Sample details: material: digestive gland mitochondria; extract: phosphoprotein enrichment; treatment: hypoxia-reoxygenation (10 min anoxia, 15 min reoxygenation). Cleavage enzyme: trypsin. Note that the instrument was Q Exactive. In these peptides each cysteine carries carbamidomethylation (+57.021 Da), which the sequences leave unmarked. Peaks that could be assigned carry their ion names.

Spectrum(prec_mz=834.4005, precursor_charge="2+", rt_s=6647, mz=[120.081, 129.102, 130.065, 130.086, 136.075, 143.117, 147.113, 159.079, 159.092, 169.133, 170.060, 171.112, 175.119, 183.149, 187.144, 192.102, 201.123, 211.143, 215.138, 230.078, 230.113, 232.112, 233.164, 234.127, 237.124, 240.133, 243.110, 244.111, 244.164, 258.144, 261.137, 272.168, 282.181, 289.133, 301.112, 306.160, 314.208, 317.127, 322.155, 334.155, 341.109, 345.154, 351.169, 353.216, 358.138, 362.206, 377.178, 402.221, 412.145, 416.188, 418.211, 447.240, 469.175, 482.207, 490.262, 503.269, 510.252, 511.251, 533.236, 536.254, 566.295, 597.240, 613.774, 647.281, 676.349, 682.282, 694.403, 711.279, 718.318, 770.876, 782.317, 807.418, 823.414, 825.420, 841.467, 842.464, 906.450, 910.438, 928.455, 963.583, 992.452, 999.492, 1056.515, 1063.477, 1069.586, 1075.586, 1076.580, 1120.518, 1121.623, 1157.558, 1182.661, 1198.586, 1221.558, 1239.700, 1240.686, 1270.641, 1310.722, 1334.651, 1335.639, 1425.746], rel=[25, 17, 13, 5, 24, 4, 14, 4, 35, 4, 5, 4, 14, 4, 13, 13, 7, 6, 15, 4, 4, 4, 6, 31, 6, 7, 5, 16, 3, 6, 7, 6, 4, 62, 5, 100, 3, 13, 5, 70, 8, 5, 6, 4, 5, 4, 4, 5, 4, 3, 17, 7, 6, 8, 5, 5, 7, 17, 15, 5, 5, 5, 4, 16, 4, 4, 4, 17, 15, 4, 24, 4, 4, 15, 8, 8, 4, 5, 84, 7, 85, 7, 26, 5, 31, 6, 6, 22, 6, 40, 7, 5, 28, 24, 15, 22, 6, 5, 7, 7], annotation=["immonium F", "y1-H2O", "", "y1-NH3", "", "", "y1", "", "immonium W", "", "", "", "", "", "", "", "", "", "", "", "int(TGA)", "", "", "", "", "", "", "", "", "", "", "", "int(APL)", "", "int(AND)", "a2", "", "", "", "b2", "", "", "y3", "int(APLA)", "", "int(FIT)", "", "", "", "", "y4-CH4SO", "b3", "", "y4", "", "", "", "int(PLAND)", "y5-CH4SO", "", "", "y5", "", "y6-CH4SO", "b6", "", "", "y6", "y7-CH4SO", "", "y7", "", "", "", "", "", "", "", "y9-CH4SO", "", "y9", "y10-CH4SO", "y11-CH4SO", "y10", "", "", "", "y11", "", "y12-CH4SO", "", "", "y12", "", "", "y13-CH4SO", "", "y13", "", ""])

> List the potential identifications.
WFITGAPLANDMGM(ox)K
Match confidence: high, 95%
Also possible: WFITGAPLANDM(ox)GMK - very low, 5%
The site of the modification is ambiguous.

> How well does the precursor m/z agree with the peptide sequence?
Computed m/z 834.3996, giving +1.0 ppm error.

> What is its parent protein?
Dystroglycan 1 (MEDL_35925, A0A8S3T149), residues 521 to 535; it is shared, with other genes numbering 1.

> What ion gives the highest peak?
mz=306.160; ion=a2; description=the first 2 residues (WF), charge 1+, minus CO